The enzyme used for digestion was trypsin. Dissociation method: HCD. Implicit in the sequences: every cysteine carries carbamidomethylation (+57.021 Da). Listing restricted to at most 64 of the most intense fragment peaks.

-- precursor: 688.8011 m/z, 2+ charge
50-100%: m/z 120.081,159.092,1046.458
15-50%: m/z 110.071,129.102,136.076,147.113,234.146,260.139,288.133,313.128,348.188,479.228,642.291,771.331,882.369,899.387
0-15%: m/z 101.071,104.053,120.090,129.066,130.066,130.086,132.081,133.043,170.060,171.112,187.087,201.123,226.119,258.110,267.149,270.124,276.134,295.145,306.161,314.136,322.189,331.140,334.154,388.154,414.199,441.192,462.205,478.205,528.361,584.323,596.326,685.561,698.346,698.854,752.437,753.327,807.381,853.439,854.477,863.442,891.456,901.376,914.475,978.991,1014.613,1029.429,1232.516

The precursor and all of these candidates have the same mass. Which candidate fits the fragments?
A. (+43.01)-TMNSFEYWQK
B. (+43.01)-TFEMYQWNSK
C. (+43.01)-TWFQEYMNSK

(C)

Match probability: 0.99
Interpreted peaks: [(101.07, "imm. Q"), (104.05, "imm. M"), (120.08, "imm. F"), (129.10, "y1-H2O"), (130.09, "y1-NH3"), (136.08, "imm. Y"), (147.11, "y1"), (159.09, "imm. W"), (234.15, "y2"), (258.11, "int(QE)"), (276.13, "int(FQ)"), (306.16, "int(WF-CO)"), (313.13, "b2-H2O"), (331.14, "b2"), (334.15, "int(WF)"), (348.19, "y3"), (441.19, "y7-H2O^2"), (462.21, "y4-NH3"), (478.21, "b3"), (479.23, "y4"), (642.29, "y5"), (753.33, "y6-H2O"), (771.33, "y6"), (882.37, "y7-NH3"), (899.39, "y7"), (1029.43, "b7"), (1046.46, "y8"), (1232.52, "y9")]